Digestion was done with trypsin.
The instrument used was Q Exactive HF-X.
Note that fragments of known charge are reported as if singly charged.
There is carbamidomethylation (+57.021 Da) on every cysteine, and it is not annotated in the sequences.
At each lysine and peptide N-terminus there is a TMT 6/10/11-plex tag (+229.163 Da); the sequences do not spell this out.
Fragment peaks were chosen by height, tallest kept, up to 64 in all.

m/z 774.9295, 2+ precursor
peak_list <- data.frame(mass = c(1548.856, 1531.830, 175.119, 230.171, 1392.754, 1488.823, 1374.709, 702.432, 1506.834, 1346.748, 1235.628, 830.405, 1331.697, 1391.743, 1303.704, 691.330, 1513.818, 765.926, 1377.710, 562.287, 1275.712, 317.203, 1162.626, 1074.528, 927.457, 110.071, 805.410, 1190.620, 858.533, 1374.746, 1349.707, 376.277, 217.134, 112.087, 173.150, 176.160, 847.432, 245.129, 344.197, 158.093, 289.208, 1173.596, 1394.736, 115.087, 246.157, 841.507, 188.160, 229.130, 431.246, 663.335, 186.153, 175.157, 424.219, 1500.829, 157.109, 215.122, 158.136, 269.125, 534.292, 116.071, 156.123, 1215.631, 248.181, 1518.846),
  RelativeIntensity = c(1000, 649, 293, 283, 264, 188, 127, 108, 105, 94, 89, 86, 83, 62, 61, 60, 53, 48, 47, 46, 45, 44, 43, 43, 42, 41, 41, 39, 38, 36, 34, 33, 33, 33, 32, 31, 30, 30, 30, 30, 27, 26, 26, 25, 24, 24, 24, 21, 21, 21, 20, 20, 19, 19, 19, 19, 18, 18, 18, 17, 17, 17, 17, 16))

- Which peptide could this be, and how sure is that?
  SGGMERPFVLAR
ID confidence: almost certain, 99%
Lower-ranked matches: none found

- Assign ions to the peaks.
  y1 (175.119), y2 (246.157), y6 (702.432), y7 (858.533), b1 (317.203), b3 (431.246), b4 (562.287), b5 (691.330), b6 (847.432), b6^2 (424.219), b9 (1190.620), b10 (1303.704), b11 (1374.746), y1-H2O (157.109), y1-NH3 (158.093), y2-NH3 (229.130), y7-NH3 (841.507), y11-NH3 (1215.631), b6-NH3 (830.405), b7-NH3 (927.457), b8-NH3 (1074.528), b9-NH3 (1173.596), a1 (289.208), a4 (534.292), a5 (663.335), a9 (1162.626), a10 (1275.712), a11 (1346.748), p-H2O^2 (765.926), p (1548.856), internal PFV (344.197), R-NH3 immonium (112.087), cleaved tag (230.171)

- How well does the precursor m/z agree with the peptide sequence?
  theoretical_mz=774.9295; error=0.0 ppm.

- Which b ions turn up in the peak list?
  b1, b3, b4, b5, b6, b9, b10 and b11.